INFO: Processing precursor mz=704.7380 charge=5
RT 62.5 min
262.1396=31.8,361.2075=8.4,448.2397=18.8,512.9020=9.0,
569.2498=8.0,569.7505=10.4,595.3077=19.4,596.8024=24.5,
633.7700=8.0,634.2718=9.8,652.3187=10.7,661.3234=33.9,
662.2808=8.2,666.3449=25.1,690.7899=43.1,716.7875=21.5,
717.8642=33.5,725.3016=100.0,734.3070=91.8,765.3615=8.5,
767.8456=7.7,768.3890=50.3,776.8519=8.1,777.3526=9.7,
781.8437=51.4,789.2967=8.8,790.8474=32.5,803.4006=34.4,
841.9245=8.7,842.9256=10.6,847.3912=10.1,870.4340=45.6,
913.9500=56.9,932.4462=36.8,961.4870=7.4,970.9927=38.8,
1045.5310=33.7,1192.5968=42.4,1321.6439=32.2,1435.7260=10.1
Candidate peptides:
* [Carbamidomethyl]-GKHQQEEENEGGSILSGFTLEFLEHAFSVDK: 25%
* GKH[Carbamidomethyl]QQEEENEGGSILSGFTLEFLEHAFSVDK: 20%
* GK[Carbamidomethyl]HQQEEENEGGSILSGFTLEFLEHAFSVDK: 15%
* GKHQQE[Carbamidomethyl]EENEGGSILSGFTLEFLEHAFSVDK: 5%
Positional isomers that this scan does not fully resolve.
Peak assignments for the leading candidate: y2 = 262.1396 | y3 = 361.2075 | y4 = 448.2397 | y5 = 595.3077 | y6 = 666.3449 | y7 = 803.4006 | y8 = 932.4462 | y9 = 1045.5310 | y10 = 1192.5968 | y10++ = 596.8024 | y11 = 1321.6439 | y11++ = 661.3234 | y12++ = 717.8642 | y13++ = 768.3890 | y14++ = 841.9245 | y15++ = 870.4340 | y16++ = 913.9500 | b6 = 765.3615 | b9++ = 569.2498 | b10++ = 633.7700 | b11++ = 662.2808 | b12++ = 690.7899 | b13++ = 734.3070 | b14++ = 790.8474 | b15++ = 847.3912 | y11-H2O++ = 652.3187 | y17-H2O++ = 961.4870 | b13-H2O++ = 725.3016 | b14-H2O++ = 781.8437 | b9++ M+1 = 569.7505 | b10++ M+1 = 634.2718

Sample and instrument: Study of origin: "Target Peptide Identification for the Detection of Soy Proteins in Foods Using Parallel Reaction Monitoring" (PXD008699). Sample organism: Glycine max. The study sought target peptides for detecting soy protein in foods such as a cookie matrix using parallel reaction monitoring. Soy ingredients were extracted and digested and analysed by data-dependent discovery LC-MS/MS to find candidate peptides. Digestion protease: trypsin. Spectra were recorded on Q Exactive using HCD fragmentation.